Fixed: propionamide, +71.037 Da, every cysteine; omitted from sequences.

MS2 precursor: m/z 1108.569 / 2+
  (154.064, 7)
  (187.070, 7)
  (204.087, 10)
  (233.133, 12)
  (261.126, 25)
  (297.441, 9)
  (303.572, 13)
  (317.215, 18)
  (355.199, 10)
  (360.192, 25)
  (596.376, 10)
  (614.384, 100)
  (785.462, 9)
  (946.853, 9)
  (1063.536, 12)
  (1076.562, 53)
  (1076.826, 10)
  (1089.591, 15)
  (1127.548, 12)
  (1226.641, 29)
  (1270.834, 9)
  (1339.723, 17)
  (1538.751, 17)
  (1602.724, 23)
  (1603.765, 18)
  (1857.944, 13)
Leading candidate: M[Oxidation]LVSSEDVLHSW[Dioxidation]AVPSLGLK
Confidence: long shot
Ion assignments: 317.215: y_3, 614.384: y_6, 1089.591: y_10, 1226.641: y_11, 1339.723: y_12, 261.126: b_2, 360.192: b_3, 1127.548: b_10, 1602.724: b_14, 596.376: y_6-H2O, 1063.536: b_10-CH4SO, 233.133: a_2, 1076.562: precursor-CH4SO++

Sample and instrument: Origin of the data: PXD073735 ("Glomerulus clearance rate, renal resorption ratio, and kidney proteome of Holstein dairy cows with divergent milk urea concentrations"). Origin (species): Bos taurus. Experimental condition: strain: German Holstein; material: kidney cortex and medulla; medium: total mixed ration, 15% crude protein. The enzyme used for digestion was trypsin. Recorded on Q Exactive HF.